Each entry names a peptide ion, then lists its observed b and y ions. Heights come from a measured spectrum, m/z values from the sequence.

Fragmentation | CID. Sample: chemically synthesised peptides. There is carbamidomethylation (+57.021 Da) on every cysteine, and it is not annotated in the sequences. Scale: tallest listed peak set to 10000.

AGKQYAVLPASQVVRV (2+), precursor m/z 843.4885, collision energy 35
257.161/105 (b3),
274.187/148 (y2),
373.256/101 (y3),
385.219/529 (b4),
416.240/26 (b8(2+)),
428.256/19 (y8(2+)),
472.324/134 (y4),
500.285/4 (b10(2+)),
534.332/16 (y10(2+)),
548.283/526 (b5),
600.383/171 (y5),
619.320/806 (b6),
651.382/16 (y12(2+)),
687.415/348 (y6),
706.898/186 (b14(2+)),
715.412/145 (y13(2+)),
718.388/2181 (b7),
758.452/183 (y7),
779.459/441 (y14(2+)),
784.949/1019 (b15(2+)),
807.970/122 (y15(2+)),
831.472/3582 (b8),
855.505/10000 (y8),
928.525/135 (b9),
968.589/5112 (y9),
999.562/221 (b10),
1067.657/2556 (y10),
1086.594/124 (b11),
1138.694/1991 (y11),
1214.653/127 (b12),
1301.758/1481 (y12),
1313.721/137 (b13),
1412.790/322 (b14),
1429.816/688 (y13)

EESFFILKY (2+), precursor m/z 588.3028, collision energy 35
182.081/3174 (y1),
259.092/698 (b2),
310.176/7754 (y2),
342.210/12 (y5(2+)),
346.124/182 (b3),
415.744/121 (y6(2+)),
423.260/10000 (y3),
459.260/350 (y7(2+)),
493.193/224 (b4),
497.766/1333 (b8(2+)),
523.781/107 (y8(2+)),
536.344/6333 (y4),
640.261/179 (b5),
683.413/4763 (y5),
753.345/1199 (b6),
830.481/1167 (y6),
866.429/3438 (b7),
917.513/2561 (y7),
994.524/3240 (b8),
1046.556/17 (y8)

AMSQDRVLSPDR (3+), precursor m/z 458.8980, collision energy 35
175.119/360 (y1),
194.103/48 (y3(2+)),
203.085/345 (b2),
237.619/93 (y4(2+)),
290.117/61 (b3),
290.146/61 (y2),
294.161/114 (y5(2+)),
343.695/72 (y6(2+)),
345.155/75 (b6(2+)),
387.199/385 (y3),
394.690/372 (b7(2+)),
418.175/89 (b4),
421.746/245 (y7(2+)),
451.232/427 (b8(2+)),
474.231/844 (y4),
479.259/255 (y8(2+)),
494.748/233 (b9(2+)),
533.202/31 (b5),
543.274/425 (b10(2+)),
543.289/425 (y9(2+)),
586.805/10000 (y10(2+)),
587.315/10000 (y5),
600.788/55 (b11(2+)),
652.325/284 (y11(2+)),
686.383/38 (y6),
689.304/106 (b6),
788.372/111 (b7),
901.456/23 (b8),
988.488/6 (b9)

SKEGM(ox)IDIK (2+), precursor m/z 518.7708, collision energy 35
147.113/99 (y1),
201.603/121 (b4(2+)),
216.134/1000 (b2),
260.197/5425 (y2),
275.121/35 (b5(2+)),
318.175/41 (y5(2+)),
331.663/30 (b6(2+)),
345.177/562 (b3),
375.224/318 (y3),
389.176/84 (b7(2+)),
402.198/111 (b4),
411.207/153 (y7(2+)),
445.718/77 (b8(2+)),
475.255/426 (y8(2+)),
488.308/383 (y4),
549.234/104 (b5),
635.343/223 (y5),
662.318/318 (b6),
692.365/1777 (y6),
777.345/10000 (b7),
821.407/4082 (y7),
890.429/849 (b8),
949.502/7 (y8)

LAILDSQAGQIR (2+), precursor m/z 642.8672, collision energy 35
185.128/265 (b2),
288.203/2898 (y2),
298.213/3442 (b3),
380.209/54 (y7(2+)),
411.297/1971 (b4),
416.262/2264 (y3),
473.283/7573 (y4),
494.265/770 (y9(2+)),
526.324/2793 (b5),
544.320/6299 (y5),
550.807/7866 (y10(2+)),
586.325/611 (y11(2+)),
613.356/852 (b6),
672.379/1960 (y6),
741.414/2983 (b7),
759.411/5649 (y7),
812.451/3989 (b8),
869.473/1409 (b9),
874.438/10000 (y8),
987.522/5996 (y9),
997.531/3259 (b10),
1100.606/1013 (y10),
1110.615/3274 (b11),
1171.643/164 (y11)

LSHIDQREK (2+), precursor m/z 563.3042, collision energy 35
201.123/1116 (b2),
226.137/420 (b4(2+)),
276.155/1394 (y2),
338.175/2178 (y5(2+)),
338.182/2178 (b3),
432.257/3462 (y3),
451.266/2544 (b4),
463.246/10000 (y7(2+)),
490.251/1692 (b8(2+)),
506.762/3787 (y8(2+)),
675.342/6021 (y5),
694.352/317 (b6),
788.426/4426 (y6),
850.453/202 (b7),
925.485/489 (y7),
979.496/469 (b8)

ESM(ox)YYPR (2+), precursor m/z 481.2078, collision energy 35
175.119/418 (y1),
217.082/60 (b2),
272.172/10000 (y2),
364.117/182 (b3),
373.171/1219 (y5(2+)),
435.235/6665 (y3),
527.181/110 (b4),
598.298/2527 (y4),
690.244/240 (b5),
745.334/308 (y5),
787.297/21 (b6),
832.366/14 (y6)

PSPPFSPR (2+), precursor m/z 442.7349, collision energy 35
175.119/180 (y1),
185.092/286 (b2),
272.172/11 (y2),
282.145/7 (b3),
302.166/72 (y5(2+)),
350.692/10000 (y6(2+)),
359.204/6 (y3),
379.198/40 (b4),
394.208/199 (y7(2+)),
506.272/32 (y4),
526.266/13 (b5),
603.325/307 (y5),
613.298/6 (b6),
700.378/930 (y6),
710.351/880 (b7),
787.410/135 (y7)

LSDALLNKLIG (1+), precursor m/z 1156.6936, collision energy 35
387.187/122 (b4),
430.302/171 (y4),
500.271/402 (b5),
544.345/381 (y5),
613.356/657 (b6),
657.429/320 (y6),
727.398/465 (b7),
770.513/56 (y7),
841.551/346 (y8),
855.493/1329 (b8),
956.578/180 (y9),
968.578/6655 (b9),
1043.609/83 (y10),
1081.662/10000 (b10)

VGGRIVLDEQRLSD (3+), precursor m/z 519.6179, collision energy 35
157.097/78 (b2),
214.119/18 (b3),
221.077/1246 (y2),
242.156/63 (b5(2+)),
291.690/527 (b6(2+)),
309.664/181 (y5(2+)),
334.161/2246 (y3),
348.232/970 (b7(2+)),
370.220/152 (b4),
374.185/345 (y6(2+)),
405.745/2227 (b8(2+)),
431.699/917 (y7(2+)),
470.267/1614 (b9(2+)),
483.304/586 (b5),
488.241/941 (y8(2+)),
490.262/1276 (y4),
534.296/580 (b10(2+)),
537.775/137 (y9(2+)),
582.372/1749 (b6),
594.317/61 (y10(2+)),
612.346/2371 (b11(2+)),
618.321/1924 (y5),
668.888/10000 (b12(2+)),
672.367/42 (y11(2+)),
695.456/1484 (b7),
700.878/1913 (y12(2+)),
712.404/8882 (b13(2+)),
729.389/3613 (y13(2+)),
747.363/1312 (y6),
810.483/831 (b8),
862.390/1749 (y7),
939.526/215 (b9),
975.474/450 (y8),
1067.584/4 (b10),
1074.543/12 (y9)

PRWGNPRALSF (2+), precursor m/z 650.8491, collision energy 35
253.118/1296 (y2),
254.161/3035 (b2),
297.174/91 (y5(2+)),
306.156/296 (b5(2+)),
354.682/188 (b6(2+)),
366.202/148 (y3),
402.722/210 (y7(2+)),
431.233/324 (y8(2+)),
432.733/3616 (b7(2+)),
437.239/1180 (y4),
440.240/1484 (b3),
468.252/4897 (b8(2+)),
497.262/811 (b4),
524.794/2284 (b9(2+)),
568.310/10000 (b10(2+)),
593.341/734 (y5),
602.323/1949 (y10(2+)),
611.305/3865 (b5),
690.393/3335 (y6),
708.358/242 (b6),
804.436/938 (y7),
861.458/2499 (y8),
864.459/618 (b7),
935.496/97 (b8),
1047.537/7871 (y9),
1048.580/3108 (b9),
1135.612/491 (b10),
1203.638/36 (y10)

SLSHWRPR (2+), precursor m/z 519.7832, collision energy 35
175.119/620 (y1),
201.123/379 (b2),
213.111/113 (b4(2+)),
272.172/1442 (y2),
288.155/65 (b3),
306.150/63 (b5(2+)),
307.680/187 (y4(2+)),
376.209/1466 (y5(2+)),
384.201/217 (b6(2+)),
419.725/2351 (y6(2+)),
425.214/765 (b4),
428.273/510 (y3),
432.727/690 (b7(2+)),
476.267/10000 (y7(2+)),
611.294/455 (b5),
614.352/1672 (y4),
751.411/437 (y5),
767.395/1636 (b6),
838.443/1495 (y6),
864.448/552 (b7),
951.527/162 (y7)

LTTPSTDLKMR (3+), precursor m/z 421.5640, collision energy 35
175.119/266 (y1),
215.139/1864 (b2),
274.173/2642 (y4(2+)),
306.159/171 (y2),
316.187/224 (b3),
331.686/90 (y5(2+)),
382.210/409 (y6(2+)),
413.239/1304 (b4),
434.254/23 (y3),
474.253/4758 (y8(2+)),
479.266/75 (b9(2+)),
500.271/111 (b5),
524.776/10000 (y9(2+)),
544.786/80 (b10(2+)),
547.338/1066 (y4),
575.300/3000 (y10(2+)),
601.319/57 (b6),
662.365/17 (y5),
716.346/169 (b7),
850.445/18 (y7),
947.498/3 (y8)